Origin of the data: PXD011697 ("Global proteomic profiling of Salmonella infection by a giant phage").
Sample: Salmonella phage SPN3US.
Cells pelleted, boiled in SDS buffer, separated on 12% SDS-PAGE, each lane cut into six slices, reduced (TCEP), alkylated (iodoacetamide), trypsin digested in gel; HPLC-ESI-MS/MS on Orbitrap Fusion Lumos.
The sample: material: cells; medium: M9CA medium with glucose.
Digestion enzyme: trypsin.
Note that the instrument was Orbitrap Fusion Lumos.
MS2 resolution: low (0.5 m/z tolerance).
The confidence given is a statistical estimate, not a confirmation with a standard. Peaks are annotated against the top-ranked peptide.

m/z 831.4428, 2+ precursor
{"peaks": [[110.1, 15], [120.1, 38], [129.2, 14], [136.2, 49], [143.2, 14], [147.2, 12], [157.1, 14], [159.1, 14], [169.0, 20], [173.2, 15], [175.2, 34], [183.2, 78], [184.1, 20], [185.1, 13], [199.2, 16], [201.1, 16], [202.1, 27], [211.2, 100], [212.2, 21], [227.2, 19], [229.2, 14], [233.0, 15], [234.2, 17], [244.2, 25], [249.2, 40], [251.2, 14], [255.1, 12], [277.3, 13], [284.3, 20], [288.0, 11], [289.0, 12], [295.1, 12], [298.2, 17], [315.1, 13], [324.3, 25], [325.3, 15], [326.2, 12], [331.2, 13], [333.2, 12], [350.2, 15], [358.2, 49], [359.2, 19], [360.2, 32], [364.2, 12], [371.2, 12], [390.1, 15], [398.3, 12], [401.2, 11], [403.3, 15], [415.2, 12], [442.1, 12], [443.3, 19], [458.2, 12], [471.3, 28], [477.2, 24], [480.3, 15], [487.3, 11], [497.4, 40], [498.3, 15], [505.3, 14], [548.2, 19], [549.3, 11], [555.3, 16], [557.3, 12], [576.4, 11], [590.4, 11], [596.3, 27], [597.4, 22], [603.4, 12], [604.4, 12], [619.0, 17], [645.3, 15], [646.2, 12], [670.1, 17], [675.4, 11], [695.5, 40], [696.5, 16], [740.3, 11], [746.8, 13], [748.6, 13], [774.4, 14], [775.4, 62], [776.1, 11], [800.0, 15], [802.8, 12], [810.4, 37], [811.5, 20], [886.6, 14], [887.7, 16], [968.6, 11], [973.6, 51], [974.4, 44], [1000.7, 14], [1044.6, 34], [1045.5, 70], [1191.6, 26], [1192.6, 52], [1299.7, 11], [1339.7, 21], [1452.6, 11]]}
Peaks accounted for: 175.2: y1, 360.2: y3, 497.4: y4, 596.3: y5, 695.5: y6, 810.4: y7, 973.6: y8, 487.3: y8^2, 1044.6: y9, 1191.6: y10, 670.1: y11^2, 775.4: y13^2, 211.2: b2, 324.3: b3, 471.3: b4, 157.1: y1-H2O, 183.2: a2, 443.3: a4, 590.4: a5, 110.1: immonium H, 120.1: immonium F, 136.2: immonium Y, 498.3: y4 isotope, 696.5: y6 isotope, 811.5: y7 isotope
Proposed sequence: IPLFFAYDVVHGQR, 99%
Mods: none; Chemical formula: C80H116N20O19; Mass error: -0.9 ppm; Share of listed intensity explained: 40%